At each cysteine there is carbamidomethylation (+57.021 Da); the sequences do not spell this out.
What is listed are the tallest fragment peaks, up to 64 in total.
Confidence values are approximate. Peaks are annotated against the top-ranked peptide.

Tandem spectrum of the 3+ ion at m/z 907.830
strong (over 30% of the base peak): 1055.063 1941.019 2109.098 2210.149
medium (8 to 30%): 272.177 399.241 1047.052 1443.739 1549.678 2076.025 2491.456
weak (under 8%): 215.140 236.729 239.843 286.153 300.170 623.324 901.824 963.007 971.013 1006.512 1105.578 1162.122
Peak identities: {"y17": 1941.02, "y17^2+": 971.01, "y19": 2109.10, "y19^2+": 1055.06, "y20": 2210.15, "y20^2+": 1105.58, "y21^2+": 1162.12, "b3": 399.24, "precursor-H2O^3+": 901.82, "internal-LT": 215.14, "internal-WL-CO": 272.18, "internal-VW": 286.15, "internal-WL": 300.17}
Sequence: LVWLTPAPANNTWTIAIRQDIAEK
Conf.: low, 60%
Other possibilities: another sequence or form (low, 40%)
Precursor neutral mass: 2720.468 Da

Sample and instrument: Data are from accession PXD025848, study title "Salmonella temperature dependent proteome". Material from Salmonella enterica subsp. enterica serovar Typhimurium str. 14028S was analysed. Experimental condition: strain: 14028s (NCTC 12023); genotype: wild type; material: whole cell lysate; treatment: growth temperature 20 °C; medium: LB medium. Protease used: trypsin. Instrument: Q Exactive.